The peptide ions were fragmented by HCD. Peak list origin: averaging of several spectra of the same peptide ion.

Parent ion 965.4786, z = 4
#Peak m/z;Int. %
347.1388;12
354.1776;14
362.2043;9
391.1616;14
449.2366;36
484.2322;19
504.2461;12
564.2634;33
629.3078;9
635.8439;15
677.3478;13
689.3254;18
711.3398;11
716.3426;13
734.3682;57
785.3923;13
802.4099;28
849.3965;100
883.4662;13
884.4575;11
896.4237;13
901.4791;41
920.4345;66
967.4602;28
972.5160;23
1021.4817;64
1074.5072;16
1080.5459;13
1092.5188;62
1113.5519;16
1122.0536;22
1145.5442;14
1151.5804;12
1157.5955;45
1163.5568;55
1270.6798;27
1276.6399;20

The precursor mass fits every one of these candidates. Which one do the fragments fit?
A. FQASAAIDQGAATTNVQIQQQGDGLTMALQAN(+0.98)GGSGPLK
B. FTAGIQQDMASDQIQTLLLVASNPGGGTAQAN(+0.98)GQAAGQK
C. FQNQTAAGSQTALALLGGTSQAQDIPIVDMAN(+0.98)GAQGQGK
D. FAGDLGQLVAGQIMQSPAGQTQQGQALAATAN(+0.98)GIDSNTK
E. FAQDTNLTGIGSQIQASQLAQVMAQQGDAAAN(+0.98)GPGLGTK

D, namely FAGDLGQLVAGQIMQSPAGQTQQGQALAATAN(+0.98)GIDSNTK. A count of matched b and y ions gives 2 for A, 1 for B, 0 for C, 20 for D and 1 for E.

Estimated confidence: 99%
Annotated peaks: int. MQS 347.1388; int. PAGQ 354.1776; y3 362.2043; b4 391.1616; y4 449.2366; b5 504.2461; y5 564.2634; y6 677.3478; b7 689.3254; y7 734.3682; b8 802.4099; y8 849.3965; b9-H2O 883.4662; b9-NH3 884.4575; b9 901.4791; y9 920.4345; b10 972.5160; y10 1021.4817; y11-H2O 1074.5072; y11 1092.5188; y23++ 1122.0536; y12-H2O 1145.5442; b12 1157.5955; y12 1163.5568; b13 1270.6798; y13 1276.6399